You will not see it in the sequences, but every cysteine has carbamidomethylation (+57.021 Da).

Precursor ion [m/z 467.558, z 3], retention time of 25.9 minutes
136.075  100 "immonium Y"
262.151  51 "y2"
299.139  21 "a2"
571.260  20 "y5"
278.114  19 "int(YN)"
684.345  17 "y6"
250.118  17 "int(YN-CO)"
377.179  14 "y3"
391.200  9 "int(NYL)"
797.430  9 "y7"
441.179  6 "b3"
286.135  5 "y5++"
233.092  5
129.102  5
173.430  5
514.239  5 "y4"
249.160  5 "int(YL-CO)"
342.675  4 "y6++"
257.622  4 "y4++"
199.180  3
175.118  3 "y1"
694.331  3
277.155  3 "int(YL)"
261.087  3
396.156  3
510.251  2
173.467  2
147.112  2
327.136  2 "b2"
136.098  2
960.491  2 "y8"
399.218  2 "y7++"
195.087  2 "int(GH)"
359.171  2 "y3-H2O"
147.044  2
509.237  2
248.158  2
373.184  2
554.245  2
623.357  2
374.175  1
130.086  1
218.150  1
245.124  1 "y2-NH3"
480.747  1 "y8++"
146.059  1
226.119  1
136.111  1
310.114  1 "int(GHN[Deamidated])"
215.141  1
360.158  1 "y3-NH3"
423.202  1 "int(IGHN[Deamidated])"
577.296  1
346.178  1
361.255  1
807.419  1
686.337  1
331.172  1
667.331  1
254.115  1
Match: YYNYLIGHN[Deamidated]SR 99%
Modifications: deamidation on N9; Chemical formula: C64H89N17O19; Monoisotopic mass: 1399.6521 Da; Bonds covered: 9 of 10; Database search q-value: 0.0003

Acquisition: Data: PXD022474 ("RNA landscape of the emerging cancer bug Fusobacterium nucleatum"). Organism of origin: Fusobacterium nucleatum subsp. nucleatum ATCC 23726. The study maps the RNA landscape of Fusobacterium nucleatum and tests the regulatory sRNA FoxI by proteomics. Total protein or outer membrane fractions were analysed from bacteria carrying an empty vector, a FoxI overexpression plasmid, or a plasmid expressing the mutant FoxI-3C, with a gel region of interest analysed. Conditions of this sample: strain: ATCC 23726. Enzyme: trypsin. MS2 spectra: HCD, acquired on Orbitrap Fusion.